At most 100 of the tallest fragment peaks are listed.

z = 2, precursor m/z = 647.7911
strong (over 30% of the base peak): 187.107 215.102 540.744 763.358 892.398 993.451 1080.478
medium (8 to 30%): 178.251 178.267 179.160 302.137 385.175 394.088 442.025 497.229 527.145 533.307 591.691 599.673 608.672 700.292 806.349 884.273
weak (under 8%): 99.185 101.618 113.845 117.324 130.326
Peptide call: DVSTEDDETRK (0.99)
Elemental formula: C50H83N15O25
Calculated mass: 1293.5685 Da
Error: -0.6 ppm
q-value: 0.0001
Precursor neutral mass: 1293.568 Da
Residues whose order the peaks leave open: D1-V2, E8-K11
Fragment assignments: a2 (187.107), b2 (215.102), b3 (302.137), b4-H2O (385.175), y8²⁺ (497.229), y4 (533.307), y9²⁺ (540.744), y6 (763.358), y7 (892.398), y8 (993.451), y9 (1080.478)

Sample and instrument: Sample details: organism: Saccharomyces cerevisiae. Proteolytic enzyme: trypsin. Fragmented using HCD.